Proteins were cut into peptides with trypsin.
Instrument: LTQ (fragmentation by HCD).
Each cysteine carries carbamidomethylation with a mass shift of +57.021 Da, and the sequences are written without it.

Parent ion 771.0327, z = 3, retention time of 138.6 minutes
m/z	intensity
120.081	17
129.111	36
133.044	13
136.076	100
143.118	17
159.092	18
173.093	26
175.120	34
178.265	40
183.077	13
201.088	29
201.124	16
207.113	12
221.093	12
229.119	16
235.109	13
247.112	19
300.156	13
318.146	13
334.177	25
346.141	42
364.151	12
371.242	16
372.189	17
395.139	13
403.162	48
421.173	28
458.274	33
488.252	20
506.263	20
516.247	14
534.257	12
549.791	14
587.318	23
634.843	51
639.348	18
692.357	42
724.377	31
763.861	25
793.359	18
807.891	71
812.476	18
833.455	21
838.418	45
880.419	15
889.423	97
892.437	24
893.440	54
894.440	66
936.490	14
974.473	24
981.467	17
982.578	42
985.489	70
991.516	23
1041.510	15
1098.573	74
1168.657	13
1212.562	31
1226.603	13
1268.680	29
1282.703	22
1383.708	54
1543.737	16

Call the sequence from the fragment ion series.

The 3+ precursor at m/z 771.0327 corresponds to a neutral mass of 2310.076 Da.

The y series is read from the C-terminus and starts from water plus a proton (19.018):
y1 175.120: +156.102 = R
y3 371.242: +196.122 = a gap that may be P + V (this step gives no order)
y4 458.274: +87.032 = S
y5 587.318: +129.044 = E
y6 724.377: +137.059 = H
y7 838.418: +114.041 = N
y8 985.489: +147.071 = F
y9 1098.573: +113.084 = L/I
y11 1268.680: +170.107 = a gap that may be A + V, or G + L/I (this step gives no order)
y12 1383.708: +115.028 = maybe D
y13 1543.737: +160.029 = C(+57.02)
MH+ exceeds the last y ion by 767.35, corresponding to an open gap

For the b series, read from the N-terminus and start from a proton (1.007):
b2 201.088: +200.081 = a gap that may be A + E (this step gives no order)
b3 364.151: +163.063 = Y
b4 421.173: +57.022 = G
b5 534.257: +113.084 = L/I

Between the cleavages of b 534.257 and y 1543.737, by the precursor mass: 234.10 = a gap that may be A + Y, or F + S, or H + P (this step gives no order)

Reading, N- to C-terminus: [200.081 Da]YGL[234.10 Da]C[115.028 Da][170.107 Da]LFNHES[196.122 Da]R (unresolved stretches are given as masses). L = Leu or Ile.

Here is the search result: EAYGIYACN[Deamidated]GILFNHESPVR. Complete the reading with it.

200.081 = EA (calculated 200.080)
234.10 = YA (calculated 234.100)
115.028 = N[Deamidated] (calculated 115.027)
170.107 = GI (calculated 170.106)
196.122 = PV (calculated 196.121)
The whole peptide comes to 2310.074 Da, against 2310.076 measured.

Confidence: almost certain
Fragment ions: 175.120 y1, 371.242 y3, 458.274 y4, 587.318 y5, 724.377 y6, 838.418 y7, 985.489 y8, 1098.573 y9, 549.791 y9^2+, 1268.680 y11, 634.843 y11^2+, 1383.708 y12, 692.357 y12^2+, 1543.737 y13, 807.891 y14^2+, 889.423 y15^2+, 974.473 y17^2+, 201.088 b2, 364.151 b3, 421.173 b4, 534.257 b5, 763.861 y13-NH3^2+, 880.419 y15-H2O^2+, 183.077 b2-H2O, 346.141 b3-H2O, 403.162 b4-H2O, 516.247 b5-H2O, 173.093 a2, 506.263 a5, 207.113 int(AY-CO), 221.093 int(YG), 235.109 int(AY), 334.177 int(YGI), 395.139 int(YAC), 120.081 imm. F, 133.044 imm. C(cam), 136.076 imm. Y